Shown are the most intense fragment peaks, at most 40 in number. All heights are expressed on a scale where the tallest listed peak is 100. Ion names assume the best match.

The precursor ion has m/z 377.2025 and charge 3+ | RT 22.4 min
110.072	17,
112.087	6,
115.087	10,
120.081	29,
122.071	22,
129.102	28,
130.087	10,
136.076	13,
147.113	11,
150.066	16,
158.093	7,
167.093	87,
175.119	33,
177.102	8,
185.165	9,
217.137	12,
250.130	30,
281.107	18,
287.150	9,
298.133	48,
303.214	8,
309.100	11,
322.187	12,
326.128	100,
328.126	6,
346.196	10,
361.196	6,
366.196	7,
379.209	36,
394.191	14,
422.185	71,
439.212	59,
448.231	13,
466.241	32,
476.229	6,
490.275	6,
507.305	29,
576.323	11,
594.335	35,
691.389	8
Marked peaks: y1 at 147.113 | y2 at 303.214 | y4 at 507.305 | y5 at 594.335 | y6 at 691.389 | y6²⁺ at 346.196 | b2 at 326.128 | b3 at 439.212 | y1-H2O at 129.102 | y1-NH3 at 130.087 | y4-NH3 at 490.275 | y5-H2O at 576.323 | a1 at 167.093 | a2 at 298.133 | GFR internal at 361.196 | SGFR internal at 448.231 | Imm-H at 110.072 | Imm-R-NH3 at 112.087 | Imm-F at 120.081
Call: [Carbamidomethyl]-HMLPSGFRK (45%) or H[Carbamidomethyl]MLPSGFRK (20%) or HM[Carbamidomethyl]LPSGFRK (10%)
The peaks do not settle the modification site.
Observed mass: 1128.586 Da

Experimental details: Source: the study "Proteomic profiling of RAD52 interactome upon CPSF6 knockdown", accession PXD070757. The sample analysed here came from Homo sapiens. Sample conditions: strain: HEK293T; material: cells; genotype: control shRNA; treatment: RAD52-FLAG bait; extract: anti-FLAG immunoprecipitation. Proteolysis: trypsin. The instrument was Q Exactive, and the fragmentation method was HCD.